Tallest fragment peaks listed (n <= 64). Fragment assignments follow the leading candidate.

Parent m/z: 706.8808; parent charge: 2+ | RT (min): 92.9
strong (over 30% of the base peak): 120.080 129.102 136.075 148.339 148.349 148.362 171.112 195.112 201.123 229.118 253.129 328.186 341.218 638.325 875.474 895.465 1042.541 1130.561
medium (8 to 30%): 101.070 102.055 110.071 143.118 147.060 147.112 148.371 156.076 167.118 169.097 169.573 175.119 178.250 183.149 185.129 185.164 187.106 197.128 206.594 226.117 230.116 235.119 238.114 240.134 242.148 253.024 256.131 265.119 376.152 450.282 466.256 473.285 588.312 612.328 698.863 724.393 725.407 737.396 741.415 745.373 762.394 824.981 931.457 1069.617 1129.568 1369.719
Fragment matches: y_1 +H (156.076), y_2 +P (253.129), y_6 (638.325), y_7 +V (737.396), y_9 +SA (895.465), y_10 +F (1042.541), y_11 +S (1129.568), b_2 +AV (171.112), y_2-H2O (235.119), a_2 (143.118), immonium Q (101.070), immonium H (110.071), immonium F (120.080)
Sequence: AVLSFSAVGSLQPH - 99%
PTMs: none; Molecular formula: C64H101N17O19; Monoisotopic mass: 1411.7460 Da; Error: +0.8 ppm; Explained intensity: 26%; Backbone bonds with an ion: 8 of 13; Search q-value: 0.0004; Neutral mass: 1411.747 Da; Order taken from the database: A1-V2, S6-A7, G9-Q12

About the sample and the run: Conditions of this sample: organism: Saccharomyces cerevisiae. The sample was digested using trypsin. Ions fragmented via HCD.